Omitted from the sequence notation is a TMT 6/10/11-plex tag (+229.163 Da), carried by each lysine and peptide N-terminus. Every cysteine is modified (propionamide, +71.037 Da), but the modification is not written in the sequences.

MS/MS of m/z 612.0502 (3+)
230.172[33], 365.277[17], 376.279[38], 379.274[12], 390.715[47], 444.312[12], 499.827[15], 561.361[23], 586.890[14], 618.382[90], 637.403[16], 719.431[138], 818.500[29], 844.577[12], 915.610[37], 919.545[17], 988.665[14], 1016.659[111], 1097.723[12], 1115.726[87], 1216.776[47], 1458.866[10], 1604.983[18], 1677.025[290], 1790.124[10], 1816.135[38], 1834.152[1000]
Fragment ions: y1+ +K (376.279) | y3+ +GQ (561.361) | y4+ +G (618.382) | y5+ +T (719.431) | y6+ +V (818.500) | y7+ +T (919.545) | b3++ +KGL (379.274) | b4+ +S (844.577) | b5+ +A (915.610) | b6+ +T (1016.659) | b7+ +V (1115.726) | b8+ +T (1216.776) | b9++ +G (637.403) | b6-H2O++ (499.827) | b7-H2O+ (1097.723) | a6+ (988.665) | prec+ (1834.152) | intact tag (230.172)
Call: KGLSATVTGGQK
Probability: 0.99
Competing matches: n/a
Molecular formula: C72[13C]12H147N18[15N]3O23
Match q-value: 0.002
Source protein: Myelin proteolipid protein (Plp1, P60202)
Position in protein: 111-122
Species: Mus musculus
Neutral mass: 1833.129 Da
Order taken from the database: K1-L3, G10-Q11

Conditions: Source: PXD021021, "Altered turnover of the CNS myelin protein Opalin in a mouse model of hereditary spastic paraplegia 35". Sample source (organism): Mus musculus. Experimental condition: material: brain myelin; mixed conditions: wild type and FA2H knockout at 6, 13 and 17 months. For digestion, trypsin was used. Which instrument? LTQ Orbitrap Velos. Peaks come from MaxQuant's processed lists, in which most multiply charged fragments are given as 1+.